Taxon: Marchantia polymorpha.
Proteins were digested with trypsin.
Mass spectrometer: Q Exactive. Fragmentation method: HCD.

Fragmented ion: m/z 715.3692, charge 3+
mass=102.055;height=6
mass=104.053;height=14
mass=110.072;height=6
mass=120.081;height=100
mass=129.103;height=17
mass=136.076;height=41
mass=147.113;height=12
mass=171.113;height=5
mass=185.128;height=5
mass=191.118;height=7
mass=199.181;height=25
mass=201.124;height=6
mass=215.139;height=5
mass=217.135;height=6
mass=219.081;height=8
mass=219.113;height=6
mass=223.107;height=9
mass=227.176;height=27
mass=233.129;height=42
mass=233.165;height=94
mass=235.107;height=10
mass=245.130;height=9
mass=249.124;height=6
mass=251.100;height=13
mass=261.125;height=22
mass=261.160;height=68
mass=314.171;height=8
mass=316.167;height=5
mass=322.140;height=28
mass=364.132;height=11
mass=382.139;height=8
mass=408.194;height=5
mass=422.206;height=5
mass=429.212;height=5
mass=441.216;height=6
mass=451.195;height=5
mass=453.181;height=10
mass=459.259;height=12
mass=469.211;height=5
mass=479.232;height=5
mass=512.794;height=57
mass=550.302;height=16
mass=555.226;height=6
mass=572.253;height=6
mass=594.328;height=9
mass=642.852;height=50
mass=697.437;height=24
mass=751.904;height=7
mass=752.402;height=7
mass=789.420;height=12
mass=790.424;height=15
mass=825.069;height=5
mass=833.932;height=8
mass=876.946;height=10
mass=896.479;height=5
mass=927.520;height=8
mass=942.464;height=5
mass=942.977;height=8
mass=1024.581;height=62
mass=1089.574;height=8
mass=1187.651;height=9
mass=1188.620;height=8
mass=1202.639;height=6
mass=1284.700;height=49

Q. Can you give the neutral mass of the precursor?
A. Mass (neutral) 2143.086 Da, computed as (m/z − 1.00728) × 3.

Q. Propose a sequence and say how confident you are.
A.
1. LFMSYAFPYPTEPRPSLK 0.99

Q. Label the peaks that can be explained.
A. {"147.113": "y1", "697.437": "y6", "927.520": "y8", "1024.581": "y9", "512.794": "y9^2+", "1187.651": "y10", "594.328": "y10^2+", "1284.700": "y11", "642.852": "y11^2+", "751.904": "y13^2+", "876.946": "y15^2+", "942.464": "y16^2+", "261.160": "b2", "479.232": "b4", "129.103": "y1-H2O", "233.165": "a2", "191.118": "internal AF-CO", "201.124": "internal SL", "217.135": "internal FP-CO", "219.081": "internal MS", "219.113": "internal AF", "233.129": "internal PY-CO", "235.107": "internal YA", "245.130": "internal FP", "261.125": "internal PY", "316.167": "internal AFP", "322.140": "internal SYA", "408.194": "internal FPY", "453.181": "internal MSYA", "469.211": "internal SYAF", "102.055": "imm(E)", "104.053": "imm(M)", "120.081": "imm(F)", "136.076": "imm(Y)", "752.402": "y13^2+ isotope"}